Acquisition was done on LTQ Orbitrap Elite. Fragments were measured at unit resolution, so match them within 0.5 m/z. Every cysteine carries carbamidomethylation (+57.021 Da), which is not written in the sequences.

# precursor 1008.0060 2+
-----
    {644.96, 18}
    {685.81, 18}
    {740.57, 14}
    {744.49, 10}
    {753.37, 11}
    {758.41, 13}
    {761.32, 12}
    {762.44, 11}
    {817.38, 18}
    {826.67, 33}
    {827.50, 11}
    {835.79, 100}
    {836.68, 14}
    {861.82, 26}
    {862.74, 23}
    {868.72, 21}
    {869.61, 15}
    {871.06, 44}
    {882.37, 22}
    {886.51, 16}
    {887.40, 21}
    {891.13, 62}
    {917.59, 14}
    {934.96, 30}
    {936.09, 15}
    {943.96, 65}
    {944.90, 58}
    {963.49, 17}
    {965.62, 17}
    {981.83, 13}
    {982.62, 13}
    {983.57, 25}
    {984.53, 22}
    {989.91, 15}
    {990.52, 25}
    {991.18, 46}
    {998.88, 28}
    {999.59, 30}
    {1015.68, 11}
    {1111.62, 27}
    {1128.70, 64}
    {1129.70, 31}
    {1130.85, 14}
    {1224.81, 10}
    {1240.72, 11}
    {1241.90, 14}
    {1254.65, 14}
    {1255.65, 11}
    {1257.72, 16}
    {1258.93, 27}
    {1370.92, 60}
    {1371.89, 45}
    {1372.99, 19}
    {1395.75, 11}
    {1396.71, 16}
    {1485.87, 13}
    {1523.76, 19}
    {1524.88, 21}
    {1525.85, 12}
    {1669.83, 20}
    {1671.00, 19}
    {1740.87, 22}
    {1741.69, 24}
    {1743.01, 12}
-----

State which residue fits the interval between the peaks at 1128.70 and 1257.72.
The residue mass of glutamate (E) is 129.04, which matches the gap of 129.02.

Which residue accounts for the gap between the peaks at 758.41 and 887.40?
The observed gap, 128.99, agrees with the residue mass of glutamate (E), 129.04.

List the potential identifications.
GCQPSDIENPRGSQTIKK
ID confidence: confident
Other candidates: none

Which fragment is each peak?
m/z 744.49: y7-NH3
m/z 758.41: b7
m/z 761.32: y7
m/z 826.67: y15-H2O^2
m/z 835.79: y15^2
m/z 871.06: b16^2
m/z 887.40: b8
m/z 917.59: y8
m/z 934.96: b17^2
m/z 983.57: b9-H2O
m/z 998.88: p-H2O^2
m/z 1111.62: y10-NH3
m/z 1128.70: y10
m/z 1129.70: y10+i
m/z 1240.72: y11-NH3
m/z 1254.65: b11
m/z 1255.65: b11+i
m/z 1257.72: y11
m/z 1370.92: y12
m/z 1371.89: y12+i
m/z 1485.87: y13
m/z 1669.83: y15
m/z 1671.00: y15+i
m/z 1740.87: b16
m/z 1741.69: b16+i

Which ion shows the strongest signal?
The m/z 835.79 peak is y15^2, meaning the last 15 residues (PSDIENPRGSQTIKK), charge 2+.

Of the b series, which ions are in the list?
b7, b8, b11, b16 and b17.